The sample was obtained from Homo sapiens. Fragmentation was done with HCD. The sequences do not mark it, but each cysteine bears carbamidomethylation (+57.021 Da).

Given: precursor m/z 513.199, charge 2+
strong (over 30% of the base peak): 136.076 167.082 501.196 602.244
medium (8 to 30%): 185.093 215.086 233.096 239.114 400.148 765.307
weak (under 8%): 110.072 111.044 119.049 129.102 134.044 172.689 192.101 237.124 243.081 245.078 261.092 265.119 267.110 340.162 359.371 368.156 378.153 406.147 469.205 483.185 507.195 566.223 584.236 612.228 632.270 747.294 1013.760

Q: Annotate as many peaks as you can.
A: imm(H) = 110.072, y1+ = 134.044, imm(Y) = 136.076, a2+ = 233.096, int. YT-CO = 237.124, int. TH = 239.114, b2-H2O+ = 243.081, y2-H2O+ = 245.078, b2+ = 261.092, int. YT = 265.119, int. HE = 267.110, int. TTH = 340.162, int. THE = 368.156, y3+ = 400.148, b3-H2O+ = 406.147, int. TTHE = 469.205, y4-H2O+ = 483.185, y4+ = 501.196, b4-H2O+ = 507.195, y5-H2O+ = 584.236, y5+ = 602.244, y6-H2O+ = 747.294, y6+ = 765.307

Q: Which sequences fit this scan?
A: EMYTTHED - almost certain